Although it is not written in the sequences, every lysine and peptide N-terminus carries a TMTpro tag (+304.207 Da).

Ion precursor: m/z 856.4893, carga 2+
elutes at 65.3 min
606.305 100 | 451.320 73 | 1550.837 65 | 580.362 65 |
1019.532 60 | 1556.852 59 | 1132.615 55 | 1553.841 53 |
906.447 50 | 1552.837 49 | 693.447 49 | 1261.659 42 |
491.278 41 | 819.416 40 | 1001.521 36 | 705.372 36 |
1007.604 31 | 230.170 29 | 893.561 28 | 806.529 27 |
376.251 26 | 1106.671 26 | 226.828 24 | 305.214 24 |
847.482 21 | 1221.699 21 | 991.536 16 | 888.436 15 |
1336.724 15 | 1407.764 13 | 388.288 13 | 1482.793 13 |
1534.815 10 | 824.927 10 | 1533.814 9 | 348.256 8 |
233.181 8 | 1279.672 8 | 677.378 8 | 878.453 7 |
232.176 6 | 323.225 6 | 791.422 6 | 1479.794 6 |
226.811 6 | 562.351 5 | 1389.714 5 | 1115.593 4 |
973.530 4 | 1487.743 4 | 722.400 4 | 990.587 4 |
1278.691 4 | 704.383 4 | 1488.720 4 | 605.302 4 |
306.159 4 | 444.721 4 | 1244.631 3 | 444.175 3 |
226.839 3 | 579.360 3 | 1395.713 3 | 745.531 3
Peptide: ADDVNSLIEK, probability 99%
Mods: only the fixed ones | Theoretical neutral mass: 1710.9649 Da | Bonds covered: 9 of 9 | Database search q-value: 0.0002 | Species: Bdellovibrio bacteriovorus | Measured neutral mass: 1710.964 Da | Residues the ladder does not order: none
Peaks accounted for: y(1) 451.320, y(2) 580.362, y(3) 693.447, y(4) 806.529, y(5) 893.561, y(6) 1007.604, y(7) 1106.671, y(8) 1221.699, y(9) 1336.724, b(1) 376.251, b(2) 491.278, b(3) 606.305, b(4) 705.372, b(5) 819.416, b(6) 906.447, b(7) 1019.532, b(8) 1132.615, b(9) 1261.659, y(2)-H2O 562.351, y(6)-NH3 990.587, b(6)-H2O 888.436, b(7)-H2O 1001.521, b(8)-NH3 1115.593, b(9)-NH3 1244.631, a(1) 348.256, a(4) 677.378, a(5) 791.422, a(6) 878.453, a(7) 991.536, precursor-H2O++ 847.482, int(DDVN) 444.175, tag ion 305.214

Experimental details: The sample was taken from Bdellovibrio bacteriovorus HD100. Sample conditions: strain: HD100 and K-12 MG1655; material: cell pellet; genotype: wild type; medium: Ca/HEPES buffer. Proteins were cut into peptides with trypsin. Mass spectrometer used: Orbitrap Fusion Lumos.